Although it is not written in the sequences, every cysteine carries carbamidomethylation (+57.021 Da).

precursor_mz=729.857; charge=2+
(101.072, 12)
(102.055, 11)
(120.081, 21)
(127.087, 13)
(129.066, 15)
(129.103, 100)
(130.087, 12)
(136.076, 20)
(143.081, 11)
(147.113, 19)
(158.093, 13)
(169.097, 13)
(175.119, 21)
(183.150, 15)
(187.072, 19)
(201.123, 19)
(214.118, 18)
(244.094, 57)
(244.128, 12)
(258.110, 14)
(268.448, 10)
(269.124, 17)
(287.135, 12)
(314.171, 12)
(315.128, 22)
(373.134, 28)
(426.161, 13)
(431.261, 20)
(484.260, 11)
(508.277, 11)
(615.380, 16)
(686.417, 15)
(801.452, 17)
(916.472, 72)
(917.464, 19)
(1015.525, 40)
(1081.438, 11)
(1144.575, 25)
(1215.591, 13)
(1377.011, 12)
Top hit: AN[Deamidated]GAEVDDAAIQGVK
P(correct): 0.98
Modifications: deamidation on N2; Chemical formula: C60H99N17O25; Matched intensity: 68%; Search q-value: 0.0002; From protein: PTS system, mannose/fructose/sorbose family, IID component (ANACAC_03620, B0MJ15); Protein positions: 87-101; Species: Anaerostipes caccae; Precursor neutral mass: 1457.699 Da
Labelled peaks: 101.072 = Imm-Q; 102.055 = Imm-E; 129.066 = int. GA; 129.103 = y1-H2O; 130.087 = y1-NH3; 143.081 = int. AA; 147.113 = y1; 187.072 = b2; 244.094 = b3; 258.110 = int. GAE; 287.135 = a4; 315.128 = b4; 373.134 = int. N[Deamidated]GAE; 426.161 = b5-H2O; 431.261 = y4; 508.277 = y10²⁺; 615.380 = y6; 686.417 = y7; 801.452 = y8; 916.472 = y9; 1015.525 = y10; 1144.575 = y11

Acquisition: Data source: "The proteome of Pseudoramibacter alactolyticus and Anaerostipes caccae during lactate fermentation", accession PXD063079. Species listed for the study: Anaerostipes caccae and Pseudoramibacter alactolyticus. The sample: material: cells; time: mid-exponential phase. Protein digestion was performed with trypsin. Data were collected with HCD fragmentation on Q Exactive.